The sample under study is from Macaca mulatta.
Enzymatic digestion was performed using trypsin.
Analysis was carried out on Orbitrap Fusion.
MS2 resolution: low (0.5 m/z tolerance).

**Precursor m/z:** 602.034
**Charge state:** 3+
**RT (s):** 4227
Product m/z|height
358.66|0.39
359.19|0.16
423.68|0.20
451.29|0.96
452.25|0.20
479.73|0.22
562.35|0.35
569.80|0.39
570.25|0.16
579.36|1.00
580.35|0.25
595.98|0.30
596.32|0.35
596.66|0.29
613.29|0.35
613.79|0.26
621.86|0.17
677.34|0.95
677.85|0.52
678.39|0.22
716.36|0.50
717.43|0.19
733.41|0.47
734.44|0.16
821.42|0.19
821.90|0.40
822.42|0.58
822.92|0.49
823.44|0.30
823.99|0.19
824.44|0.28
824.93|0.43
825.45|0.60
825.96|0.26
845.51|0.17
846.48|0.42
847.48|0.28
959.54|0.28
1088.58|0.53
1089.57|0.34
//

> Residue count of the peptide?
Peptide length = 10 residues.

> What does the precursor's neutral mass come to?
Result 1803.080 Da; calc: (m/z − 1.00728) × 3.

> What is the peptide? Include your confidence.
{"(+304.21)-EVTVLLEHQK(+304.21)": "99%"}

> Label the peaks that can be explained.
358.66: y3^2
423.68: b5^2
451.29: y1
452.25: y1 M+1
479.73: y5^2
579.36: y2
580.35: y2 M+1
596.32: prec-H2O^3
613.29: b8^2
677.34: b9^2
716.36: y3
717.43: y3 M+1
733.41: b4
734.44: b4 M+1
845.51: y4
846.48: b5
847.48: b5 M+1
959.54: b6
1088.58: b7
1089.57: b7 M+1

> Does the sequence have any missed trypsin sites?
None.

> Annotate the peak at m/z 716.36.
It is y3 at m/z 716.36: the last 3 residues (HQK), charge 1+.